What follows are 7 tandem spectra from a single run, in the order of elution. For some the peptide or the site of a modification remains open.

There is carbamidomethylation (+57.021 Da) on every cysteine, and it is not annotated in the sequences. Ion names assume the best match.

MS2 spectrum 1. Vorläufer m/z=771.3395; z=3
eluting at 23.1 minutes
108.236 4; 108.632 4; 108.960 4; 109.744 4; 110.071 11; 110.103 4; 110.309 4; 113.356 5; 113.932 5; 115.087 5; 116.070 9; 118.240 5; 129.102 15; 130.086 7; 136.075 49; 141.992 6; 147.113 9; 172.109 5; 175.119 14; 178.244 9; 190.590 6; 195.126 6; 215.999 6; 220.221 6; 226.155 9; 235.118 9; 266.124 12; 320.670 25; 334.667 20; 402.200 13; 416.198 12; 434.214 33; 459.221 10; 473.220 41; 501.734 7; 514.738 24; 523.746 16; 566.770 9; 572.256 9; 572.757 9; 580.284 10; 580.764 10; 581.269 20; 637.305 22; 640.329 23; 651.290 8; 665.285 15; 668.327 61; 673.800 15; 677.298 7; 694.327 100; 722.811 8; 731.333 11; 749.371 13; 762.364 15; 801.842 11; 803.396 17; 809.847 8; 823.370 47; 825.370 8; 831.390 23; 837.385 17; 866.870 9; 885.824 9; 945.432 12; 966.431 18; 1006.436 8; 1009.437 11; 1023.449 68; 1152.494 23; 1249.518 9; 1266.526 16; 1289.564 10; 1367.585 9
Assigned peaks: 110.071 is Imm-H | 136.075 is Imm-Y | 175.119 is y1 | 235.118 is PH internal | 334.667 is b6^2+ | 416.198 is b7^2+ | 434.214 is b4 | 473.220 is b8^2+ | 514.738 is b9-H2O^2+ | 523.746 is b9^2+ | 572.256 is b10-NH3^2+ | 572.757 is b10-NH3^2+ isotope | 580.284 is y4 | 580.764 is b10^2+ | 637.305 is y5 | 640.329 is a6 | 665.285 is b12-NH3^2+ | 668.327 is b6 | 673.800 is b12^2+ | 677.298 is y6-NH3 | 694.327 is y6 | 803.396 is a7 | 809.847 is b14^2+ | 823.370 is y7 | 831.390 is b7 | 866.870 is b16^2+ | 945.432 is b8 | 966.431 is y8 | 1009.437 is y17-NH3^2+ | 1023.449 is y9 | 1152.494 is y10 | 1249.518 is y11-NH3 | 1266.526 is y11 | 1289.564 is b11 | 1367.585 is y12
Candidates, best first:
1. GGYRPHYNTNEGE(me)EGGYQNR - about even
2. GGYRPHYNTNEGEE(me)GGYQNR - about even
Positional isomers that this scan does not fully resolve.

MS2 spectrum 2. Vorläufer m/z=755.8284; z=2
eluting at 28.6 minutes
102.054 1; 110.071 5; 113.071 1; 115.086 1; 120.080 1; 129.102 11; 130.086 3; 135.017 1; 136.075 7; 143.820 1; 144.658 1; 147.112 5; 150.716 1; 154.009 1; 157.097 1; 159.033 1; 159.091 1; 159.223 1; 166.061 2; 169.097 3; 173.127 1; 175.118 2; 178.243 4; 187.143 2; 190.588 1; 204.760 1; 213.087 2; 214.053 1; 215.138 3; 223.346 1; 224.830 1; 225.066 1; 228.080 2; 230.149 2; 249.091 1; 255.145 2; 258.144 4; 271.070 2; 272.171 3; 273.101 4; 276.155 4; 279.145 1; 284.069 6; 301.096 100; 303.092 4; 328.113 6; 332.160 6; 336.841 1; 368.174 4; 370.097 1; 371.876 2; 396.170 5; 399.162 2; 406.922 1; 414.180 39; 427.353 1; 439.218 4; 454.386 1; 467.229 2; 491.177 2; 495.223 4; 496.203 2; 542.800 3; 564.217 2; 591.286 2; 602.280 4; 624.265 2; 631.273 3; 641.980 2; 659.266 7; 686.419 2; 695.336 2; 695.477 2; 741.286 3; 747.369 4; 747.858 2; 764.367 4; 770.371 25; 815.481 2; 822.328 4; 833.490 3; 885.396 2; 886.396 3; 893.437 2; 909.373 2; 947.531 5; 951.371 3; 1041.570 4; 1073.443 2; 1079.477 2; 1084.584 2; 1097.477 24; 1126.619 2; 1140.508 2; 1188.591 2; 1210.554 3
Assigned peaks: 102.054 is Imm-E | 110.071 is Imm-H | 129.102 is y1-H2O | 130.086 is y1-NH3 | 136.075 is Imm-Y | 147.112 is y1 | 169.097 is PA internal | 213.087 is PD internal | 258.144 is y2-H2O | 273.101 is a2 | 276.155 is y2 | 301.096 is b2 | 328.113 is PDD internal | 332.160 is PAY internal | 396.170 is b3-H2O | 414.180 is b3 | 439.218 is y3 | 495.223 is PAYY internal | 496.203 is PDDPA internal | 602.280 is y4 | 624.265 is PAYYE internal | 659.266 is PDDPAY internal | 741.286 is b6 | 770.371 is y6 | 885.396 is y7 | 909.373 is b8 | 1097.477 is y9 | 1210.554 is y10
Candidates, best first:
1. M(diox)HIPDDPAYYEK - highly likely

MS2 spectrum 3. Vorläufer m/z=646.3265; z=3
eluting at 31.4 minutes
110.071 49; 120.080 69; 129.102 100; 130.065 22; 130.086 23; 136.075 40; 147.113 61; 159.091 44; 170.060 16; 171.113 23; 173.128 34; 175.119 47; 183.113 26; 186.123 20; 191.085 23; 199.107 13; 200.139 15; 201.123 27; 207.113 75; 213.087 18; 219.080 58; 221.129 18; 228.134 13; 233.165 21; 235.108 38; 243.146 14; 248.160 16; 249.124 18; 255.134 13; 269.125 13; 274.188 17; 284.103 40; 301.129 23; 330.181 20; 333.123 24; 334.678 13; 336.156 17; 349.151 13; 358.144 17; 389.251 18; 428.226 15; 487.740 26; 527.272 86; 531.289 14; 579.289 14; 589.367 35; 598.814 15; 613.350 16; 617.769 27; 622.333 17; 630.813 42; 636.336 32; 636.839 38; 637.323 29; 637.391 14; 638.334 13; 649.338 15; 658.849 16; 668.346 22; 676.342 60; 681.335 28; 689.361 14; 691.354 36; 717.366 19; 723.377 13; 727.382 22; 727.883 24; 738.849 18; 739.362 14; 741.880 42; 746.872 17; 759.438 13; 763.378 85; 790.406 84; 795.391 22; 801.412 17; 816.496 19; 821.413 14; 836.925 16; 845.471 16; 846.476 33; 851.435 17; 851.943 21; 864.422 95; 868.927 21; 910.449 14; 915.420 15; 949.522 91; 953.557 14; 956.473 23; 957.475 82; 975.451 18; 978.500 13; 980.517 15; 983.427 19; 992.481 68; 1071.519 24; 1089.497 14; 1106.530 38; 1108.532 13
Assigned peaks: 110.071 is Imm-H | 120.080 is Imm-F | 129.102 is y1-H2O | 130.086 is y1-NH3 | 147.113 is y1 | 207.113 is a2 | 235.108 is b2 | 336.156 is b3 | 389.251 is y4 | 589.367 is y6 | 617.769 is b10^2+ | 658.849 is y12^2+ | 727.382 is y13^2+ | 727.883 is y13^2+ isotope | 816.496 is y8 | 851.435 is y15^2+ | 851.943 is y15^2+ isotope | 953.557 is y9 | 983.427 is b8
Candidates, best first:
1. SFTFHSFEHNISIGGKK with an M+1 precursor - highly likely

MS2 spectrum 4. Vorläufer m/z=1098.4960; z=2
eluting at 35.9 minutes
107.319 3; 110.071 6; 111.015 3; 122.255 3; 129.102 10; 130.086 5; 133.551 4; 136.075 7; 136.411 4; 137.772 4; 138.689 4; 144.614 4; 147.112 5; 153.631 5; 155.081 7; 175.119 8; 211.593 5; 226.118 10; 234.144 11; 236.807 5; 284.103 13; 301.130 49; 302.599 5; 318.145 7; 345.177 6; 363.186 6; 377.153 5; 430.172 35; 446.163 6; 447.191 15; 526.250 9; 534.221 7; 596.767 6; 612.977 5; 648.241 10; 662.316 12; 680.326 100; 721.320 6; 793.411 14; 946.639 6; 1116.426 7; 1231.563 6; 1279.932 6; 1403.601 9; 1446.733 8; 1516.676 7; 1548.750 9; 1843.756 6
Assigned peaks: 110.071 is Imm-H | 129.102 is y1-H2O | 130.086 is y1-NH3 | 136.075 is Imm-Y | 147.112 is y1 | 155.081 is PG internal | 226.118 is PQ internal | 234.144 is y2 | 301.130 is b2 | 318.145 is PGY internal | 345.177 is y3-H2O | 363.186 is y3 | 430.172 is b3 | 526.250 is y4 | 534.221 is PGYES internal | 648.241 is b4 | 662.316 is y12^2+ | 680.326 is y6 | 793.411 is y7 | 1116.426 is b8 | 1403.601 is b11 | 1516.676 is b12 | 1548.750 is y14
Candidates, best first:
1. YHEW(diox)PQNETSVIPGYESK - highly likely

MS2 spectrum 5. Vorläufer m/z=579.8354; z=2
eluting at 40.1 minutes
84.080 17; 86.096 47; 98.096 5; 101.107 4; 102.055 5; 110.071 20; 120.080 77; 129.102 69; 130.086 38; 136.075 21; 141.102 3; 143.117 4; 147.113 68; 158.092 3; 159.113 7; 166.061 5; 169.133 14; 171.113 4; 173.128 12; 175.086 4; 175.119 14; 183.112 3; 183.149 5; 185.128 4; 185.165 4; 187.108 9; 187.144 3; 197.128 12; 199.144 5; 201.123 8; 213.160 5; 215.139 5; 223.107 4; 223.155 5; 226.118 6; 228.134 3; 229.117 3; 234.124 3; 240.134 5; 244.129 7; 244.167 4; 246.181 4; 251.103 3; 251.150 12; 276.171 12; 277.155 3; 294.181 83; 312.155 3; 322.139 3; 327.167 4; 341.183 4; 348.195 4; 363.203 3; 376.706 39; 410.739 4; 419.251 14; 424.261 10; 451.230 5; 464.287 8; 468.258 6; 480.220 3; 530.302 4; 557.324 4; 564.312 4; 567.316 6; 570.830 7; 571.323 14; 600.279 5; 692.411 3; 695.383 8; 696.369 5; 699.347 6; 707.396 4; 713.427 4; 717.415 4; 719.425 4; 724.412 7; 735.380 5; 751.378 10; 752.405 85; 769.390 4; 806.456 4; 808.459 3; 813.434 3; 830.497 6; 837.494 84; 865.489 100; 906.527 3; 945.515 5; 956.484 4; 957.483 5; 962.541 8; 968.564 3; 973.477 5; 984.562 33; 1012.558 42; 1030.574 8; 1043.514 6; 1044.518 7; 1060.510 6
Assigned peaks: 84.080 is Imm-K-NH3 | 86.096 is Imm-L/I | 98.096 is a1 | 101.107 is Imm-K | 120.080 is Imm-F | 129.102 is y1-H2O | 130.086 is y1-NH3 | 143.117 is GI-CO internal | 147.113 is y1 | 169.133 is a2 | 171.113 is GI internal | 197.128 is b2 | 228.134 is LN internal | 276.171 is y2-H2O | 277.155 is y2-NH3 | 294.181 is y2 | 312.155 is b3 | 348.195 is b6^2+ | 376.706 is b7^2+ | 424.261 is y7^2+ | 451.230 is b4-NH3 | 464.287 is y4 | 468.258 is b4 | 564.312 is b5-NH3 | 570.830 is prec-H2O^2+ | 571.323 is prec-NH3^2+ | 695.383 is b6 | 724.412 is a7 | 735.380 is b7-NH3 | 752.405 is b7 | 837.494 is a8 | 865.489 is b8 | 945.515 is y8-NH3 | 962.541 is y8 | 984.562 is a9 | 1012.558 is b9
Candidates, best first:
1. (+26)-VADRLNGIFK - more likely than not

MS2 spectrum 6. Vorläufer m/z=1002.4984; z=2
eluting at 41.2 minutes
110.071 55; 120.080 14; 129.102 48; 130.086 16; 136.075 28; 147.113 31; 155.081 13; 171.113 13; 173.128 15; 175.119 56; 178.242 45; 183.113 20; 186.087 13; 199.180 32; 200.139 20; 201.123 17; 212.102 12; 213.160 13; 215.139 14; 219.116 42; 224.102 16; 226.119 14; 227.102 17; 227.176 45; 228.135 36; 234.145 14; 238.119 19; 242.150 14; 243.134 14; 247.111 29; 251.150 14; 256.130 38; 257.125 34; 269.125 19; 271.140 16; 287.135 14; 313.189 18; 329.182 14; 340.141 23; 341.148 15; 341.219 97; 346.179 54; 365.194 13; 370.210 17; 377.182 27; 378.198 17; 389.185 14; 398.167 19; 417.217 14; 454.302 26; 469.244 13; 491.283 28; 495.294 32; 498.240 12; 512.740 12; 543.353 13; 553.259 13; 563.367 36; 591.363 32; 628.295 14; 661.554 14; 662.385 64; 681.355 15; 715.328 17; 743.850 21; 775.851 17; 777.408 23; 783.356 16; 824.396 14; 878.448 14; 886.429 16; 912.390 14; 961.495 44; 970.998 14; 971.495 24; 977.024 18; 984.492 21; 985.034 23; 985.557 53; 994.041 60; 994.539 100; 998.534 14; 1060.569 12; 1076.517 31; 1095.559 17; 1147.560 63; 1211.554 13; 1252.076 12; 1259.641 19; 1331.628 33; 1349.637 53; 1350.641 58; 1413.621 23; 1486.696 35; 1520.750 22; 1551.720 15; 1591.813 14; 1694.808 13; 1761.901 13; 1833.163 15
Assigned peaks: 110.071 is Imm-H | 175.119 is y1 | 199.180 is a2 | 227.176 is b2 | 341.219 is b3 | 365.194 is NLH internal | 454.302 is b4 | 563.367 is a5 | 591.363 is b5 | 662.385 is y6 | 715.328 is b12^2+ | 743.850 is y13-CH4SO^2+ | 775.851 is y13^2+ | 777.408 is y7 | 878.448 is y8 | 961.495 is b8-H2O | 1076.517 is y10-CH4SO | 1147.560 is y11-CH4SO | 1211.554 is y11 | 1349.637 is y12-CH4SO | 1350.641 is y12-CH4SO isotope | 1413.621 is y12 | 1486.696 is y13-CH4SO
Candidates, best first:
1. LINLHW(ox)ADM(ox)TDSSSLIR - highly likely

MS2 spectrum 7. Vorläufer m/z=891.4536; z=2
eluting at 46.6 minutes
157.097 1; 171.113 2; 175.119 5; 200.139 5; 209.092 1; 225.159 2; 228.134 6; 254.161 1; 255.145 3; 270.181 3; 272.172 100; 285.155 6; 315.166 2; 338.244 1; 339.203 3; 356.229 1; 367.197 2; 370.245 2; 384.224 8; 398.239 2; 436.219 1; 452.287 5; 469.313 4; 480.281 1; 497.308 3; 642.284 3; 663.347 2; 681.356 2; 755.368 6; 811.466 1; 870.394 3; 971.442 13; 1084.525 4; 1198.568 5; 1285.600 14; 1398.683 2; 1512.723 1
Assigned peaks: 157.097 is b2 | 171.113 is GL internal | 175.119 is y1 | 200.139 is LN-CO internal | 228.134 is LN internal | 254.161 is y2-H2O | 255.145 is y2-NH3 | 270.181 is b3 | 272.172 is y2 | 285.155 is GLN internal | 315.166 is NIS internal | 356.229 is a4 | 367.197 is b4-NH3 | 384.224 is b4 | 398.239 is GLNI internal | 469.313 is a5 | 480.281 is b5-NH3 | 497.308 is b5 | 642.284 is y6 | 681.356 is b7-NH3 | 755.368 is y7 | 811.466 is b8 | 870.394 is y8 | 971.442 is y9 | 1084.525 is y10 | 1198.568 is y11 | 1285.600 is y12 | 1398.683 is y13 | 1512.723 is y14
Candidates, best first:
1. VGLNISNITDIDGTD(-h2o)PR - less likely
2. VGLNISNITDID(-h2o)GTDPR - less likely
3. VGLNISNITDIDGT(-h2o)DPR - less likely
Positional isomers that this scan does not fully resolve.

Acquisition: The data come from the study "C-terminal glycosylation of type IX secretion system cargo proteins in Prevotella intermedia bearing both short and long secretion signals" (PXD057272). Species: Prevotella intermedia ATCC 25611 = DSM 20706. Experimental condition: strain: ATCC 25611; medium: brain-heart infusion and tryptic soy broth with hemin, vitamin K and cysteine; time: 24 h growth. Digestion of the proteins employed trypsin. The mass spectrometer was Orbitrap Fusion Lumos.